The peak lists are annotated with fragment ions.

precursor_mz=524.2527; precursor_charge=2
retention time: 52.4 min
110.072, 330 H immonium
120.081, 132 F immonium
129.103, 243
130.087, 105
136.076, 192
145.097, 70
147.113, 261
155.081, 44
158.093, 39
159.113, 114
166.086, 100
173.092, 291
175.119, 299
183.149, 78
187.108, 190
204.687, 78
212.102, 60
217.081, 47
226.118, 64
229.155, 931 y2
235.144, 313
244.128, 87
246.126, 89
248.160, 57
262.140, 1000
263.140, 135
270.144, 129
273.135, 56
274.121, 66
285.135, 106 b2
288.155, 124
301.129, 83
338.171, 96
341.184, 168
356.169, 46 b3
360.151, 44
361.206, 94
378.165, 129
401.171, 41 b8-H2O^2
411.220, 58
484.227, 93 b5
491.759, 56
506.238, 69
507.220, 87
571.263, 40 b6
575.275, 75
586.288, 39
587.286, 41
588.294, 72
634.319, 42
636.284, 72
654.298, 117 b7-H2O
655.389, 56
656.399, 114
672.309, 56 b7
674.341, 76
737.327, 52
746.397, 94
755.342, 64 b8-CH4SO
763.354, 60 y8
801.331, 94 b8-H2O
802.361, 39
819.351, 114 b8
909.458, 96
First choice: FHAGASTM[Oxidation]PL
Confidence in the match: confident, 99%
Other contenders: nothing close
Modified residues: oxidation on M8
Formula: C46H70N12O14S
Calculated mass: 1046.4855 Da
Error: +5.1 ppm
Explained intensity: 27%
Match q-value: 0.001
Protein: Myomesin-1 (MYOM1, P52179)
Precursor neutral mass: 1046.491 Da
Specificity: one end was not made by the enzyme
Residues whose order the peaks leave open: F1-H2, G4-A5, P9-L10

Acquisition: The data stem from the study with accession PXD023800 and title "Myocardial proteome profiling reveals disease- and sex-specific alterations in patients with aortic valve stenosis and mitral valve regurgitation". Organism: Homo sapiens. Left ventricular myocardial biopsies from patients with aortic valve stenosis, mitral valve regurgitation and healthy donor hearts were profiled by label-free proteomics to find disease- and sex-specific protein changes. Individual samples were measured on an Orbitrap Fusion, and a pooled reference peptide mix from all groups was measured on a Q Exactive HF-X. Sample details: run type: pooled QC; method: Q Exactive HF-X, label-free data-dependent acquisition, unfractionated. Protease for the digest: trypsin. Fragmentation mode: HCD.